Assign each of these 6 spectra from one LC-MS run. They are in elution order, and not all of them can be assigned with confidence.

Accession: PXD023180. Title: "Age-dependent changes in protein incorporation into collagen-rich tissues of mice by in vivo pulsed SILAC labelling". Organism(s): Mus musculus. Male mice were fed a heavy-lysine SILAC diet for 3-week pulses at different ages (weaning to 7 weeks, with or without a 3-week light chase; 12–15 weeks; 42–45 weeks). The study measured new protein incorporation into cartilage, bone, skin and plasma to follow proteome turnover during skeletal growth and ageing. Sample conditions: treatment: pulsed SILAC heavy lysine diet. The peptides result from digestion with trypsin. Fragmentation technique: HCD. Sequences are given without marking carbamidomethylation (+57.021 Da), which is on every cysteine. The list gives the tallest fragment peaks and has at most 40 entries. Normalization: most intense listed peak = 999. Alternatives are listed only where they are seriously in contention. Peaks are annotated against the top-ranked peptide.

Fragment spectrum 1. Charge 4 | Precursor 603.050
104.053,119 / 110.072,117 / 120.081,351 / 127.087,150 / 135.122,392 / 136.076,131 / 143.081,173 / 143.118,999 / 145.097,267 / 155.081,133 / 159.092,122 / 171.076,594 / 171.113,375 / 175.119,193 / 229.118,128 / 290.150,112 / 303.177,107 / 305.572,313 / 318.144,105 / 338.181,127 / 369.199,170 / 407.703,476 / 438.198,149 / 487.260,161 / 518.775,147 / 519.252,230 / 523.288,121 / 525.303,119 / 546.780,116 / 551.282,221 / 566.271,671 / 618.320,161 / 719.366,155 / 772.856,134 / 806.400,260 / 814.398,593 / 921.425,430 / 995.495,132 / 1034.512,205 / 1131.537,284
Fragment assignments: 175.119 y1 +R, 369.199 y3 +GH, 814.398 y7, 407.703 y7^2, 1131.537 y10 +P[Oxidation]GF, 566.271 y10^2, 772.856 y15^2, 171.113 b2 +GL, 719.366 b8-H2O, 143.118 a2, 127.087 int. GP-CO, 143.081 int. P[Oxidation]G-CO, 155.081 int. GP, 171.076 int. P[Oxidation]G, 318.144 int. P[Oxidation]GF, 525.303 int. P[Oxidation]P[Oxidation]GIK, 104.053 Imm-M, 110.072 Imm-H, 120.081 Imm-F
Top candidate: GLP[Oxidation]GP[Oxidation]P[Oxidation]GIKGPAGMP[Oxidation]GFP[Oxidation]GM[Oxidation]KGHR
Assignment confidence: 0.35

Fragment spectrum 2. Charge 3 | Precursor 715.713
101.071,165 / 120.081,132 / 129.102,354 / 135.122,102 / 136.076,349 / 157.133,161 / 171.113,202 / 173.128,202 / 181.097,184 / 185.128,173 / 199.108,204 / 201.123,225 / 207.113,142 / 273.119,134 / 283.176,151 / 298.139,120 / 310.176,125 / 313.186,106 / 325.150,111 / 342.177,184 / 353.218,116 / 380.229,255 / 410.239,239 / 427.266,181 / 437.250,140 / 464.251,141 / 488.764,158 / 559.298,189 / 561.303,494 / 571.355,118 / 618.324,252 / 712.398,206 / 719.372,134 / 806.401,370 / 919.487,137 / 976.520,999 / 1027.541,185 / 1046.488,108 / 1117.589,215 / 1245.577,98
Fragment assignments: -
Top candidate: none found

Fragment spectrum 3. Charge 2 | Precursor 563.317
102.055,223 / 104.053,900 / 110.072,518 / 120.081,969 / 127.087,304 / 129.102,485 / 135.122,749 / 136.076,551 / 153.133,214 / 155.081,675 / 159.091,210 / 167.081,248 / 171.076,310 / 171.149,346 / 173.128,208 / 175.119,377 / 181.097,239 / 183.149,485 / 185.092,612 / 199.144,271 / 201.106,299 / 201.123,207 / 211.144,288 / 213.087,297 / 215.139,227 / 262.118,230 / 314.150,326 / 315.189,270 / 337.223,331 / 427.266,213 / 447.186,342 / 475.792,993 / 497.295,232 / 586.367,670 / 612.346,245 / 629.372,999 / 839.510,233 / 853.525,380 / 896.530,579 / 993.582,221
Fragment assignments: 153.133 y1 +K[Label:13C(6)], 211.144 b2 +LP, 135.122 y1-H2O, 183.149 a2, 136.076 Imm-Y
Top candidate: LPDGVTINYK[Label:13C(6)]
Assignment confidence: 0.30

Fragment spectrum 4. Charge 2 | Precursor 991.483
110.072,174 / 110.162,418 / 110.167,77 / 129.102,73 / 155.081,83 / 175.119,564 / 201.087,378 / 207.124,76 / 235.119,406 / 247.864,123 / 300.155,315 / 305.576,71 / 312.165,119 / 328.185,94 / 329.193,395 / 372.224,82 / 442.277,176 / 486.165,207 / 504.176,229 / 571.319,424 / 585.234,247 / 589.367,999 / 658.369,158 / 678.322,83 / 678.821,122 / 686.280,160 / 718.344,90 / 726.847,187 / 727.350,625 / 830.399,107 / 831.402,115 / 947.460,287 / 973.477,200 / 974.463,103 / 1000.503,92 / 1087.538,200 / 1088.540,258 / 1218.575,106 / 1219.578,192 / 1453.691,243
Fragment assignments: 175.119 y1 +R, 329.193 y3 +PG, 442.277 y4 +I, 571.319 y5 +E, 830.399 y8 +GSN[Deamidated], 1000.503 y10 +GL, 1087.538 y11 +S, 1218.575 y12 +M, 678.322 y13^2 +H, 726.847 y14^2 +P, 201.087 b2 +AE, 300.155 b3 +V, 312.165 y3-NH3, 328.185 int. VID, 110.072 Imm-H, 678.821 y13^2+i, 727.350 y14^2+i, 831.402 y8+i, 1088.540 y11+i, 1219.578 y12+i
Top candidate: AEVIDPHMSGLGSN[Deamidated]EIPGR via the M+2 peak
Assignment confidence: 0.55

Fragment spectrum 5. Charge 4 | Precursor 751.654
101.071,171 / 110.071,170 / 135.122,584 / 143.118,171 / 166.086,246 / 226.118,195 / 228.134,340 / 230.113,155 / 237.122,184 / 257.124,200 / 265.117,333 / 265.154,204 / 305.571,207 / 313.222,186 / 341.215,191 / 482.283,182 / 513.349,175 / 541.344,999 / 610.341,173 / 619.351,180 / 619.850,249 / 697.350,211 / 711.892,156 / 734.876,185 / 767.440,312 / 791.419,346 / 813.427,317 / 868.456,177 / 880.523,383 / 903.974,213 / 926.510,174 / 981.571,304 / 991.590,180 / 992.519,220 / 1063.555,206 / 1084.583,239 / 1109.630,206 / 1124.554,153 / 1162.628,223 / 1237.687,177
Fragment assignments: 813.427 y7, 926.510 y8 +L, 1084.583 y10 +SA, 711.892 y14^2, 619.850 b13^2, 734.876 b15^2 +DD, 791.419 b16^2 +L, 868.456 b18^2 +PG, 903.974 b19^2 +A, 135.122 y1-H2O, 1063.555 y21-H2O^2, 226.118 int. PGA, 257.124 int. ANA, 110.071 Imm-H
Top candidate: K[Label:13C(6)]VADALANAAGHLDDLPGALSALSDLHAHK[Label:13C(6)]
Assignment confidence: 0.90

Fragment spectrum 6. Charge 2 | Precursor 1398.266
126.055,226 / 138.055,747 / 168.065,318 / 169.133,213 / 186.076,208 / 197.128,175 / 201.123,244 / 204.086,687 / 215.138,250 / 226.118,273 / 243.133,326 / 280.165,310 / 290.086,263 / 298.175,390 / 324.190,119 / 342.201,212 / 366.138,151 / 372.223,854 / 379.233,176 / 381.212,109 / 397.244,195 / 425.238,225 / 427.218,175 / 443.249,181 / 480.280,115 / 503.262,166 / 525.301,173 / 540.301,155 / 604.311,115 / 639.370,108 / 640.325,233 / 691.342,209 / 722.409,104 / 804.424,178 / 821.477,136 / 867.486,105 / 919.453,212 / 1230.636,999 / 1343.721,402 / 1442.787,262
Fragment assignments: 372.223 y3 +PQK, 503.262 y4 +M, 604.311 y5 +T, 691.342 y6 +S, 804.424 y7 +L, 919.453 y8 +D, 1230.636 y11 +PTI, 1343.721 y12 +L, 1442.787 y13 +V, 243.133 b2 +EI, 342.201 b3 +V, 443.249 b4 +T, 540.301 b5 +P, 639.370 b6 +V, 324.190 b3-H2O, 425.238 b4-H2O, 722.409 b7-H2O, 821.477 b8-H2O, 215.138 a2, 169.133 int. PV-CO, 197.128 int. PV, 201.123 int. VT, 226.118 int. PQ, 280.165 int. VTP-H2O, 298.175 int. VTP, 397.244 int. VTPV, 427.218 int. PTID
Top candidate: EIVTPVTVQ[Deamidated]DLRVLPTIDLSTMPQK via the M+1 peak
Assignment confidence: 0.75
Runners-up: EIVTPVTVQDLRVLPTIDLSTMPQK via the M+2 peak, 0.10